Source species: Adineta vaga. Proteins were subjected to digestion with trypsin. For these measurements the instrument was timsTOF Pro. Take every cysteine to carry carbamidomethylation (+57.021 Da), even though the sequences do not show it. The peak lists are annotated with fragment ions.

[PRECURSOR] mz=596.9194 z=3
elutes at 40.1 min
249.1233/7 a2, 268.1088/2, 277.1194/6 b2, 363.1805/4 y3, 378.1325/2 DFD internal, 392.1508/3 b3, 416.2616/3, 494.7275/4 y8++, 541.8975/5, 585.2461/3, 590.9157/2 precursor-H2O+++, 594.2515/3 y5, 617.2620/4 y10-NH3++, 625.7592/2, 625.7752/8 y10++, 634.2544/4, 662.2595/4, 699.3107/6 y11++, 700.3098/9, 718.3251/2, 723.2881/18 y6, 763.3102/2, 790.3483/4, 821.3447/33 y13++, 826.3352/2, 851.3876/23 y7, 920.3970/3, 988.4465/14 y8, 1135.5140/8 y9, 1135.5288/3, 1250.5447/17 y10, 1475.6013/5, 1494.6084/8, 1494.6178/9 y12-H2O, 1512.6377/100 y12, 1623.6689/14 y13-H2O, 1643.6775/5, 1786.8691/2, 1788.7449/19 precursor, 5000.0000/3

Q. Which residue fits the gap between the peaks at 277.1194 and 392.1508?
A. That is a gap of 115.0314, so it matches aspartate (D) (residue mass 115.0269).

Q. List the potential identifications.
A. FEDFDFHKECAGMR
Confidence: secure

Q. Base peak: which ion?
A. You are looking at y12 at m/z 1512.6377, which corresponds to the last 12 residues (DFDFHKECAGMR), charge 1+.

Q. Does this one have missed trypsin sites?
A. The count is 1, after K8.

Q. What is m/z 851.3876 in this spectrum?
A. The peak at m/z 851.3876 belongs to y7, i.e. the last 7 residues (KECAGMR), charge 1+.

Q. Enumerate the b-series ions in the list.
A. b2 and b3.